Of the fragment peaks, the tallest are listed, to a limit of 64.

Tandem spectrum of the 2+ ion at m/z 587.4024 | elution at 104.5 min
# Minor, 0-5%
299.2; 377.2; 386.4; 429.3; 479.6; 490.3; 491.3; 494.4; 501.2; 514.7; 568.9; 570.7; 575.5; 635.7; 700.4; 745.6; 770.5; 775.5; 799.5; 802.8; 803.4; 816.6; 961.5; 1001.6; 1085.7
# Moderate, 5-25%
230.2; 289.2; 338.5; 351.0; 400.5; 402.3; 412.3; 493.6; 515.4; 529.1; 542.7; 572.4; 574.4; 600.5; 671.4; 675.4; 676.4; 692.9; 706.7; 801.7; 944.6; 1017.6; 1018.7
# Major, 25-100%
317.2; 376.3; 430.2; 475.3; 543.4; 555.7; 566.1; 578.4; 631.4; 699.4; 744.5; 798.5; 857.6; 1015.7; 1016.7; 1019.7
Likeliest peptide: [TMT6plex]-SILGVVK[TMT6plex]
Posterior probability: 0.99
Other possibilities: none close
Mods: a TMT 6/10/11-plex tag on the N-terminus and a TMT 6/10/11-plex tag on K7; Explained intensity: 60%; Protein match: Exportin-5 (XPO5, Q9HAV4); Residues: 727-733; Precursor neutral mass: 1172.790 Da; Residues the ladder does not order: none
What each peak is: {"289.2": "a1", "317.2": "b1", "376.3": "y1", "377.2": "y1+i", "402.3": "a2", "412.3": "b2-H2O", "429.3": "y6(2+)", "430.2": "b2", "475.3": "y2", "515.4": "a3", "543.4": "b3", "572.4": "a4", "574.4": "y3", "575.5": "y3+i", "578.4": "parent-H2O(2+)", "600.5": "b4", "631.4": "y4", "671.4": "a5", "699.4": "b5", "700.4": "b5+i", "744.5": "y5", "745.6": "y5+i", "770.5": "a6", "798.5": "b6", "799.5": "b6+i", "857.6": "y6"}

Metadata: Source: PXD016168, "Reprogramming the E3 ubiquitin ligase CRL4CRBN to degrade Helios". In terms of species, the sample is from Homo sapiens. Experimental condition: run type: fraction series; strain: Jurkat; material: cells; health: T-cell acute lymphoblastic leukemia cell line; time: 4 hours; tmt channels: vehicle (DMSO) x3, ALV1 1 µM, ALV2 1 µM; fraction: 2. The enzyme used for digestion was trypsin. Data were collected with CID fragmentation on Orbitrap Fusion Lumos. The fragment scans are low resolution (about ±0.5 m/z).